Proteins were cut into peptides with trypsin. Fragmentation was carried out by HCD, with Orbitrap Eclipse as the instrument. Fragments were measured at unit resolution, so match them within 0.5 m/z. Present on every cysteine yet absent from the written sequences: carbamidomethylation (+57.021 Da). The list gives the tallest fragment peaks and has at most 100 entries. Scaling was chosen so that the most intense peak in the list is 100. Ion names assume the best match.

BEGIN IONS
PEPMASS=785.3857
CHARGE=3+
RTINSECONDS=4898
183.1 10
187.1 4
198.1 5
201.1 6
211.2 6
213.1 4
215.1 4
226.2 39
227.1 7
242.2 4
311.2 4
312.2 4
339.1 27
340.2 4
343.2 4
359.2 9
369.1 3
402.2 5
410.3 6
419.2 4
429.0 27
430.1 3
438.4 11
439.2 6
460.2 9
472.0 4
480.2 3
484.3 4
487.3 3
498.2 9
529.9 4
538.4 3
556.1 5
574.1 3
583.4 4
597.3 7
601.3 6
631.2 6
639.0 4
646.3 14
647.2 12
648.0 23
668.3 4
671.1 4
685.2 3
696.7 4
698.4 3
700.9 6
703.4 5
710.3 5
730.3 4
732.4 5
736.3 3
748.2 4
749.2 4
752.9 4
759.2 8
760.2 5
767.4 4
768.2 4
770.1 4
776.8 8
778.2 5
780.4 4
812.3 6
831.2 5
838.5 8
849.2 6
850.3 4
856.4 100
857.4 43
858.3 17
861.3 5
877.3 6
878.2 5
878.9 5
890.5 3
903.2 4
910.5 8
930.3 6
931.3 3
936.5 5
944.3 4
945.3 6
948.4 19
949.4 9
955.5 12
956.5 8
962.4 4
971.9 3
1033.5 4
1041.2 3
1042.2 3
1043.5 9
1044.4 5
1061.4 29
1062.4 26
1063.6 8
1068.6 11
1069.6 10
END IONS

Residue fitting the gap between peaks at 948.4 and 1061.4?
The interval measures 113.0 and matches leucine or isoleucine (L/I), residue mass 113.1.

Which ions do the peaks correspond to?
ion	m/z
y3	359.2
y4	460.2
y6	646.3
y8	856.4
y8^2	429.0
y9	955.5
y10	1068.6
b2	201.1
b6	748.2
b7	877.3
b8	948.4
b9	1061.4
b2-H2O	183.1
b8-H2O	930.3
b9-H2O	1043.5
y8 iso1	857.4
b8-H2O iso1	931.3
b8 iso1	949.4
y9 iso1	956.5
b9-H2O iso1	1044.4
y10 iso1	1069.6

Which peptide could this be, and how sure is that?
VTEECEEAIPQLVPIGETPDK
Confidence in the match: 0.99

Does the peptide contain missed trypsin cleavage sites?
Zero.